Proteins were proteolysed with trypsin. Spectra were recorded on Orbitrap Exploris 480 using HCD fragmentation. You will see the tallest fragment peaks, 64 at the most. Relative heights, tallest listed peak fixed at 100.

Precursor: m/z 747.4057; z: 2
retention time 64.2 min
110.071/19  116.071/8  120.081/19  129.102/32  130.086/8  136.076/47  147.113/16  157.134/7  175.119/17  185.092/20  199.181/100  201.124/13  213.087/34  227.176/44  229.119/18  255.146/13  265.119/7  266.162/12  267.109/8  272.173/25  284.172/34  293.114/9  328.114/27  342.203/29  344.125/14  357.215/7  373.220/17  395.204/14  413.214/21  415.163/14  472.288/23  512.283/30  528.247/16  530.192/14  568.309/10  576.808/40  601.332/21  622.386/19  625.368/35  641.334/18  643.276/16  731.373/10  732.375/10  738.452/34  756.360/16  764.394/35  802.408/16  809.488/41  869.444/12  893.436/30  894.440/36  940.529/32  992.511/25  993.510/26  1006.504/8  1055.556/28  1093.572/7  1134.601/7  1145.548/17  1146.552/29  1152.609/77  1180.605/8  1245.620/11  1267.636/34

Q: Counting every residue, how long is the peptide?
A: A total of 13 residues.

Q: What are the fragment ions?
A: 147.11 (y1+) | 284.17 (y2+) | 413.21 (y3+) | 512.28 (y4+) | 625.37 (y5+) | 738.45 (y6+) | 809.49 (y7+) | 940.53 (y8+) | 1055.56 (y9+) | 1152.61 (y10+) | 576.81 (y10++) | 1267.64 (y11+) | 227.18 (b2+) | 342.20 (b3+) | 756.36 (b7+) | 869.44 (b8+) | 129.10 (y1-H2O+) | 130.09 (y1-NH3+) | 266.16 (y2-H2O+) | 395.20 (y3-H2O+) | 1134.60 (y10-H2O+) | 199.18 (a2+) | 185.09 (int. DP-CO) | 201.12 (int. LD-CO) | 213.09 (int. DP) | 229.12 (int. LD) | 267.11 (int. EH) | 328.11 (int. DPD) | 344.13 (int. PDM) | 415.16 (int. PDMA) | 528.25 (int. PDMAL) | 641.33 (int. PDMALL) | 110.07 (imm H)

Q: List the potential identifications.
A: LLDPDMALLVEHK
Certainty: high
Other possibilities: n/a
Apparently also in the isolation window: KIDPNYAIDDVVEYEVTPR, 3+, precursor 746.04. Ions: 175.12 (y1+) | 272.17 (y2+) | 357.22 (b3+) | 373.22 (y3+) | 472.29 (y4+) | 568.31 (b5+) | 601.33 (y5+) | 731.37 (b6+) | 764.39 (y6+) | 802.41 (b7+) | 893.44 (y7+) | 992.51 (y8+) | 1145.55 (b10+)